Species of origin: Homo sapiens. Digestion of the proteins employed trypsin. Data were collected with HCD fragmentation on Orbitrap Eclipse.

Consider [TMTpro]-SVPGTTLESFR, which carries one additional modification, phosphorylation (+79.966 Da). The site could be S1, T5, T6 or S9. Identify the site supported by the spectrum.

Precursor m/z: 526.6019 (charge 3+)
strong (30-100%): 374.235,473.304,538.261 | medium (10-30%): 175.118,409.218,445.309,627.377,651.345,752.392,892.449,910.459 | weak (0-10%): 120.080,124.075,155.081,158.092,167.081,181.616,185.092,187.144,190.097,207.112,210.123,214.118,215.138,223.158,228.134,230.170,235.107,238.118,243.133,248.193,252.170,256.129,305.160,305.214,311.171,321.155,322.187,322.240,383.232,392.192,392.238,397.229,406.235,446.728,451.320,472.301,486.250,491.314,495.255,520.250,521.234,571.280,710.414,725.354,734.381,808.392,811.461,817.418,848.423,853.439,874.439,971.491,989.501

Modification site S1, peptide [TMTpro]-S[Phospho]VPGTTLESFR. The signal assigned to b2+ at 571.280, y7+ at 853.439 and y8+ at 910.459 is compatible with S1 and not with T5. Agreement with y6+ at 752.392, y7+ at 853.439 and y8+ at 910.459 is found for S1 but not for T6. Putting the modification on S1 matches y3+ at 409.218, y4+ at 538.261 and y5+ at 651.345; putting it on S9 does not.

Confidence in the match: 99%
Matched peaks:
- immonium F, 120.080
- internal PG, 155.081
- y1-NH3+, 158.092
- y1+, 175.118
- internal TL-CO, 187.144
- internal SF-CO, 207.112
- internal TL, 215.138
- internal SF, 235.107
- internal PGT-H2O, 238.118
- internal LE, 243.133
- internal PGT, 256.129
- y2-NH3+, 305.160
- tag ion, 305.214
- y2+, 322.187
- y3-NH3+, 392.192
- y3+, 409.218
- y8-H2O++, 446.728
- b2-H3PO4+, 473.304
- y9-H2O++, 495.255
- y4-H2O+, 520.250
- y4-NH3+, 521.234
- y4+, 538.261
- b2+, 571.280
- b4-H3PO4+, 627.377
- y5+, 651.345
- b4+, 725.354
- y6-H2O+, 734.381
- y6+, 752.392
- b5-H2O+, 808.392
- y7+, 853.439
- y8-H2O+, 892.449
- y8+, 910.459
- y9-H2O+, 989.501